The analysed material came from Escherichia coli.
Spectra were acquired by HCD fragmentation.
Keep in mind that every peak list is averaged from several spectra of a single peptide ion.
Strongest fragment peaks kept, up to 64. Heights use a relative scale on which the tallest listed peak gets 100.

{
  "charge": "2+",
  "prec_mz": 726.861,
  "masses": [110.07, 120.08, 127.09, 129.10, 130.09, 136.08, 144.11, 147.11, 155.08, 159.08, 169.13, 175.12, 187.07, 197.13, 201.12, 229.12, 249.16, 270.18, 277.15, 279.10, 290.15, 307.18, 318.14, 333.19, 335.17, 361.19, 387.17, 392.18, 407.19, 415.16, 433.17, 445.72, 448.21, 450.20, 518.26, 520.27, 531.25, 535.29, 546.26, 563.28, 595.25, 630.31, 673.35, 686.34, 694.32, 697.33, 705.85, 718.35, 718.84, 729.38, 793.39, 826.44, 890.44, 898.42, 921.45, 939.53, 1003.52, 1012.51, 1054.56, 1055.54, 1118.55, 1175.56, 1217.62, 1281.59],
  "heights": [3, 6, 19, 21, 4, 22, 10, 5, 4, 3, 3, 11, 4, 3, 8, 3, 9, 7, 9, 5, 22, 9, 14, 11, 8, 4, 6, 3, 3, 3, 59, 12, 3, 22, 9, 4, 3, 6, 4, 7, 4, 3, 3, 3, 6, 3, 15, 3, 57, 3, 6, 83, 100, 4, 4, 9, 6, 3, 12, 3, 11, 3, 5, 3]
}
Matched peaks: 175.12 -> y1 +R | 333.19 -> y3 +SA | 448.21 -> y4 +D | 595.25 -> y5 +M[+15.9949] | 694.32 -> y6 +V | 793.39 -> y7 +V | 890.44 -> y8 +P | 445.72 -> y8^2+ | 1003.52 -> y9 +I | 1118.55 -> y10 +D | 335.17 -> b2 +KY[+43.0058] | 450.20 -> b3 +D | 563.28 -> b4 +I | 531.25 -> y5-CH4SO | 630.31 -> y6-CH4SO | 729.38 -> y7-CH4SO | 826.44 -> y8-CH4SO | 939.53 -> y9-CH4SO | 1054.56 -> y10-CH4SO | 318.14 -> b2-NH3 | 433.17 -> b3-NH3 | 546.26 -> b4-NH3 | 307.18 -> a2 | 535.29 -> a4 | 718.35 -> prec-NH3^2+ | 159.08 -> SA internal | 169.13 -> PV-CO internal | 197.13 -> PV internal | 201.12 -> DI-CO internal | 229.12 -> DI internal | 136.08 -> immonium Y
First choice: KY[+43.0058]DIPVVM[+15.9949]DSAR [0.99]
Elemental formula: C62H101N17O21S; Calculated monoisotopic mass: 1451.7079 Da; Matched intensity: 63%; Backbone bonds with an ion: 9 of 11; Taxon: Escherichia coli; Order not fixed by the main ion series: K1-Y2, S10-A11